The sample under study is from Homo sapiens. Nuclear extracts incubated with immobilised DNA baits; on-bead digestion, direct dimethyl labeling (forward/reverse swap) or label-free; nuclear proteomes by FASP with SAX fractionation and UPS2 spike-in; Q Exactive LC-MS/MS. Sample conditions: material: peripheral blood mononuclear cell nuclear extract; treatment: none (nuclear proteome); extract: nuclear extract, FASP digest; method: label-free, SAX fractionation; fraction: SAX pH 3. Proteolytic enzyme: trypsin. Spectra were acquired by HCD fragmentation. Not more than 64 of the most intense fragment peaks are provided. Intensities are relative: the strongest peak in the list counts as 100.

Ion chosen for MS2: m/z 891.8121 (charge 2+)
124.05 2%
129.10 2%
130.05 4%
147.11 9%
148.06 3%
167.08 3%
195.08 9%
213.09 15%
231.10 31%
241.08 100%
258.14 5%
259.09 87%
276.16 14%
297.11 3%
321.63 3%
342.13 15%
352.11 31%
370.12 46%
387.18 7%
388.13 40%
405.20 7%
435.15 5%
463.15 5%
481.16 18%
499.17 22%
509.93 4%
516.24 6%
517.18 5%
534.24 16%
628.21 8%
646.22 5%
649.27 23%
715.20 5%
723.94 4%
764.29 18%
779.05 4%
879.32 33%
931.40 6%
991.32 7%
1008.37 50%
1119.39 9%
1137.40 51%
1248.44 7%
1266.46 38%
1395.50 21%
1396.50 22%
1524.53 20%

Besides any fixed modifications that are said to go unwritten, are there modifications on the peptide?
No modifications to list.

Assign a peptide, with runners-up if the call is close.
EEEEEEEDDDEEEK
Confidence: firm

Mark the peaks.
129.10,y1-H2O
147.11,y1
231.10,a2
241.08,b2-H2O
258.14,y2-H2O
259.09,b2
276.16,y2
370.12,b3-H2O
387.18,y3-H2O
388.13,b3
405.20,y3
499.17,b4-H2O
517.18,b4
534.24,y4
628.21,b5-H2O
646.22,b5
649.27,y5
764.29,y6
879.32,y7
991.32,y8-NH3
1008.37,y8
1119.39,y9-H2O
1137.40,y9
1248.44,y10-H2O
1266.46,y10
1395.50,y11
1396.50,y11 isotope
1524.53,y12

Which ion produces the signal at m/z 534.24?
The signal at m/z 534.24 corresponds to y4, namely the last 4 residues (EEEK), charge 1+.